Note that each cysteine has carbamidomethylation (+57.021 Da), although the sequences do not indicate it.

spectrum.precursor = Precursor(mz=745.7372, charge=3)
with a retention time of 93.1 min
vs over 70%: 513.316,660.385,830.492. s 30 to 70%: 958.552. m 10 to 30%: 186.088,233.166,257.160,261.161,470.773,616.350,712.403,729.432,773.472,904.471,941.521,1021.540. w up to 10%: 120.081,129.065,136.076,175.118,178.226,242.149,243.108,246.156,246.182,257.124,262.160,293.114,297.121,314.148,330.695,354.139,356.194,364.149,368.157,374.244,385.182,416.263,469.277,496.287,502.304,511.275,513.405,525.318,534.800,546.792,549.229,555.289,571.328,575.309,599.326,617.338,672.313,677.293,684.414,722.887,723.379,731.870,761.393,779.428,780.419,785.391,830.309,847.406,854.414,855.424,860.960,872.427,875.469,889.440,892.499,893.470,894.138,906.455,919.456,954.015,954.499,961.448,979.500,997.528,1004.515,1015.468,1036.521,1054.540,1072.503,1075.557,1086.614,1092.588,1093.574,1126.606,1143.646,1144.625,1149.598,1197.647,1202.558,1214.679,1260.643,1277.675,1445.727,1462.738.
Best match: LFIQNLYEAGQQGIFPGLAR (very strong)
Mods: none | Error: +2.2 ppm | Bonds covered: 17 of 19 | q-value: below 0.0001 | Observed mass: 2234.190 Da | Stretches of unproven order: L1-F2, G17-L18
Annotation: 830.492: y8; 660.385: y6; 513.316: y5; 958.552: y9; 261.161: b2; 773.472: y7; 729.432: b6; 257.160: y5^2+; 233.166: a2; 1021.540: b8; 186.088: int(GQ); 616.350: b5; 941.521: y9-NH3; 712.403: b6-NH3; 120.081: immonium F; 599.326: b5-NH3; 330.695: y6^2+; 257.124: int(QQ); 892.499: b7; 136.076: immonium Y; 875.469: b7-NH3; 1004.515: b8-NH3; 293.114: int(YE); 1143.646: y11; 1092.588: b9; 246.156: y2; 356.194: int(IQN); 175.118: y1; 374.244: b3; 1462.738: b13; 416.263: y4; 1149.598: b10; 314.148: int(GQQ); 242.149: int(IQ); 129.065: int(AG); 469.277: int(IQNL); 1126.606: y11-NH3; 1277.675: b11; 979.500: y18-NH3^2+; 1214.679: y12; 496.287: y5-NH3; 385.182: int(AGQQ); 1086.614: y10; 502.304: b4; 1197.647: y12-NH3; 243.108: int(QN); 1445.727: b13-NH3; 1260.643: b11-NH3; 1075.557: b9-NH3

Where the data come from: Proteins were digested with trypsin. The instrument in this experiment was Orbitrap Fusion Lumos; ions were fragmented by HCD.